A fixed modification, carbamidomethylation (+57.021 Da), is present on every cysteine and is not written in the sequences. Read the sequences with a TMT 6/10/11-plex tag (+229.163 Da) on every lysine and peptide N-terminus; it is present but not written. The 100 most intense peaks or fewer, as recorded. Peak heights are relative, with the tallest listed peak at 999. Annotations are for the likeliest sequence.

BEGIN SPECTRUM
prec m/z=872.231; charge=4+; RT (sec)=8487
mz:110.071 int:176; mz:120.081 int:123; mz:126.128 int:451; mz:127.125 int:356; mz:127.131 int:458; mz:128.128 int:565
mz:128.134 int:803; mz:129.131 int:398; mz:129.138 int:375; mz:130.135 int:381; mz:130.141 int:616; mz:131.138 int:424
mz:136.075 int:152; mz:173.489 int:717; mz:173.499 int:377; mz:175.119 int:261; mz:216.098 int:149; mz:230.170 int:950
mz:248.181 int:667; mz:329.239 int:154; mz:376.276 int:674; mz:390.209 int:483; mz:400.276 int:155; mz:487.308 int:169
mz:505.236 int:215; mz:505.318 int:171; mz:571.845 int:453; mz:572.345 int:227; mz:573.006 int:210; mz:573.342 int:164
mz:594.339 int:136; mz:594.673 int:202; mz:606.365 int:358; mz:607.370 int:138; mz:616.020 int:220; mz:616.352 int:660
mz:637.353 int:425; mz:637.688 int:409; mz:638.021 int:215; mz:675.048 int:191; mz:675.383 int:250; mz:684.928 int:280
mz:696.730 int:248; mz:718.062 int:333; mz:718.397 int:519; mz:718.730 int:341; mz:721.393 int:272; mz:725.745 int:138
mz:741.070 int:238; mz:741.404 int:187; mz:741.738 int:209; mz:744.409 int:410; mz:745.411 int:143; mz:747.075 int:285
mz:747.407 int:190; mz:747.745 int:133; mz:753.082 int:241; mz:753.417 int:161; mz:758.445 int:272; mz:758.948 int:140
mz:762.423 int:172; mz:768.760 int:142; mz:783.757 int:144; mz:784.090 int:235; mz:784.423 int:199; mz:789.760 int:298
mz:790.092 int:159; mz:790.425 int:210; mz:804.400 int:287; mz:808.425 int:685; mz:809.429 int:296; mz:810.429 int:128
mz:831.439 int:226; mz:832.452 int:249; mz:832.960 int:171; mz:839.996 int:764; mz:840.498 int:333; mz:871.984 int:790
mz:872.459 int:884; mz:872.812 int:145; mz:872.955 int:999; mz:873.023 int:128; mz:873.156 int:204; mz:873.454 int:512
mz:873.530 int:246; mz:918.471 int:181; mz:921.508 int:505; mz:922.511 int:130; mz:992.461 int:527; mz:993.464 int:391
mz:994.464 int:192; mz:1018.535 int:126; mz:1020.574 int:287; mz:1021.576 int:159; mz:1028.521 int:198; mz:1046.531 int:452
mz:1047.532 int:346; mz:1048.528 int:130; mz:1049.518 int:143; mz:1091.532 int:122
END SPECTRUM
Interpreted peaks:
m/z 376.28: y1
m/z 505.32: y2
m/z 606.37: y3
m/z 721.39: y4
m/z 808.43: y5
m/z 921.51: y6
m/z 1020.57: y7
m/z 571.85: b6^2
m/z 684.93: b8^2
m/z 758.45: b9^2
m/z 594.34: b11^3
m/z 637.35: b12^3
m/z 675.05: b13^3
m/z 718.06: b14^3
m/z 747.08: b15^3
m/z 789.76: b16^3
m/z 487.31: y2-H2O
m/z 110.07: H immonium
m/z 230.17: cleaved tag
m/z 126.13: tag reporter
m/z 127.13: tag reporter
m/z 127.13: tag reporter
m/z 128.13: tag reporter
m/z 128.13: tag reporter
m/z 129.13: tag reporter
m/z 129.14: tag reporter
m/z 130.14: tag reporter
m/z 130.14: tag reporter
m/z 131.14: tag reporter
m/z 572.35: b6^2 iso1
m/z 594.67: b11^3 iso1
m/z 607.37: y3 iso1
m/z 637.69: b12^3 iso1
m/z 638.02: b12^3 iso2
m/z 675.38: b13^3 iso1
m/z 718.40: b14^3 iso1
m/z 718.73: b14^3 iso2
m/z 747.41: b15^3 iso1
m/z 747.75: b15^3 iso2
m/z 758.95: b9^2 iso1
m/z 790.09: b16^3 iso1
m/z 790.43: b16^3 iso2
m/z 809.43: y5 iso1
m/z 810.43: y5 iso2
m/z 922.51: y6 iso1
m/z 1021.58: y7 iso1
Rank 1: TLPKEDILM(ox)HQELESQVVLSDTEK, 99%
Chemical formula: C144[13C]12H260N33[15N]3O50S; Calculated mass: 3484.8943 Da; Cleavages seen: 16 of 23; Order not fixed by the main ion series: T1-D6, H10-Q11

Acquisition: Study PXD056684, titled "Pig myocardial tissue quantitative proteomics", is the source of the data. The biological material was derived from Sus scrofa domesticus. Recorded for this sample: strain: Large White; material: myocardial tissue. Proteins were cut into peptides with trypsin. Mass spectrometer: Orbitrap Fusion. Fragmentation method: HCD.